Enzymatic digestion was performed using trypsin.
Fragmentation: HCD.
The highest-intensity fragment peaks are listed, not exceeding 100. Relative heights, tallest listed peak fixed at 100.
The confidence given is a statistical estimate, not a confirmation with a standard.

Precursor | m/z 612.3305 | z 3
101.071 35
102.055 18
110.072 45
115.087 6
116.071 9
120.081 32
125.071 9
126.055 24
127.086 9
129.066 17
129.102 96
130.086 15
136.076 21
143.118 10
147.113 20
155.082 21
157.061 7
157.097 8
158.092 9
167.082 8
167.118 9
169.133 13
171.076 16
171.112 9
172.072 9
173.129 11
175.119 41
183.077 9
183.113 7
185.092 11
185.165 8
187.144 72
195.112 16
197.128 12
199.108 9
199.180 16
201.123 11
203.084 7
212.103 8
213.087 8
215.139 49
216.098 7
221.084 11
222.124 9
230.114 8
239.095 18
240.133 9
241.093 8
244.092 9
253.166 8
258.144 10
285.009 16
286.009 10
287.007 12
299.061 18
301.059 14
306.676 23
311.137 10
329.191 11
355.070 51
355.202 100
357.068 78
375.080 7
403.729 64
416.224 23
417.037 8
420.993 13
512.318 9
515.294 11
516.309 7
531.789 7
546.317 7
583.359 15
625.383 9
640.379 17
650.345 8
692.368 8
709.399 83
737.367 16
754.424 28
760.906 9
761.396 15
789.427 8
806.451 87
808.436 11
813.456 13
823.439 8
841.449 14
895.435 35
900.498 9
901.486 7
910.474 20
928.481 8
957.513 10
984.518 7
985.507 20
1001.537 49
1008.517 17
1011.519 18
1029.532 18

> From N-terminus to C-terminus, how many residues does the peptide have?
It contains 18 residues.

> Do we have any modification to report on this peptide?
None.

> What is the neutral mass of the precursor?
First m/z − 1.00728, then × 3: 1833.970 Da.

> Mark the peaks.
175.119 (y1 +R), 329.191 (y3 +PG), 416.224 (y4 +S), 515.294 (y5 +V), 306.676 (y6^2+ +P), 709.399 (y7 +P), 355.202 (y7^2+), 806.451 (y8 +P), 403.729 (y8^2+), 512.318 (b4), 583.359 (b5 +A), 640.379 (b6 +G), 754.424 (b7 +N), 841.449 (b8 +S), 928.481 (b9 +S), 1029.532 (b10 +T), 158.092 (y1-NH3), 692.368 (y7-NH3), 789.427 (y8-NH3), 253.166 (b2-NH3), 127.086 (b2-NH3^2+), 823.439 (b8-H2O), 910.474 (b9-H2O), 1011.519 (b10-H2O), 813.456 (a8), 1001.537 (a10), 102.055 (Imm-E)

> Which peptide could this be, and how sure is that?
LRELAGNSSTPPPVSPGR, probability 0.99

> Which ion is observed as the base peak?
m/z 355.202 is due to y7^2+, that is, the last 7 residues (PPVSPGR), charge 2+.

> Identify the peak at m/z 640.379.
The m/z 640.379 peak is b6, meaning the first 6 residues (LRELAG), charge 1+.

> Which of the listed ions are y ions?
y1, y3, y4, y5, y6, y7 and y8.